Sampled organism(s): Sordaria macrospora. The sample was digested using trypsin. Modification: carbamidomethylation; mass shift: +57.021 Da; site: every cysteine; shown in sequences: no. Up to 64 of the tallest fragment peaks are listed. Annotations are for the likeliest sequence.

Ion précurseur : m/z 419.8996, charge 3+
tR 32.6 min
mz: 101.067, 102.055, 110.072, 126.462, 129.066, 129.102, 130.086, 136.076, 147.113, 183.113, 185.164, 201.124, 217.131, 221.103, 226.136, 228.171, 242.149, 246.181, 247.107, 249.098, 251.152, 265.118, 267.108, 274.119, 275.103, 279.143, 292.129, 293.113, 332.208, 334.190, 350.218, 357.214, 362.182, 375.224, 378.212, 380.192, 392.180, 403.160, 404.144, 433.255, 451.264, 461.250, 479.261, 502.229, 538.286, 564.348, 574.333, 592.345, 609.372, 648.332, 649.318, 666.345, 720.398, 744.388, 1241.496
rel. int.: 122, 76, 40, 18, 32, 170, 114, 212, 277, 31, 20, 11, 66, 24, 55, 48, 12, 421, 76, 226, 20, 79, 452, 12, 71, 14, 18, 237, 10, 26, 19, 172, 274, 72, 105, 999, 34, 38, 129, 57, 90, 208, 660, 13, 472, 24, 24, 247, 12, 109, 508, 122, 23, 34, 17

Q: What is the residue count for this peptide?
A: Its length is 10 residues.

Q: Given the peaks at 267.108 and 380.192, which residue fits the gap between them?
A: The separation is 113.084, consistent with leucine or isoleucine (L/I) at residue mass 113.084.

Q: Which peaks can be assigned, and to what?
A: 147.113 = y1+ +K | 246.181 = y2+ +V | 375.224 = y3+ +E | 538.286 = y4+ +Y | 666.345 = y5+ +Q | 267.108 = b2+ +EH | 380.192 = b3+ +I | 479.261 = b4+ +V | 592.345 = b5+ +L | 720.398 = b6+ +Q | 129.102 = y1-H2O+ | 130.086 = y1-NH3+ | 228.171 = y2-H2O+ | 357.214 = y3-H2O+ | 648.332 = y5-H2O+ | 649.318 = y5-NH3+ | 249.098 = b2-H2O+ | 362.182 = b3-H2O+ | 461.250 = b4-H2O+ | 574.333 = b5-H2O+ | 102.055 = a1+ | 451.264 = a4+ | 564.348 = a5+ | 242.149 = int LQ | 251.152 = int HI | 265.118 = int YE-CO | 275.103 = int YE-H2O | 292.129 = int QY | 293.113 = int YE | 350.218 = int HIV | 392.180 = int YEV | 110.072 = immonium H | 136.076 = immonium Y

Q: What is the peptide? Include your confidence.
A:
  EHIVLQYEVK	99%

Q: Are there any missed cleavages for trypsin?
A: The peptide contains none.

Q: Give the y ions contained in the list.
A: y1, y2, y3, y4 and y5.

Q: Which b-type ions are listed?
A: b2, b3, b4, b5 and b6.

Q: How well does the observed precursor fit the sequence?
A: The calculated m/z comes out at 419.8994, for an error of +0.4 ppm.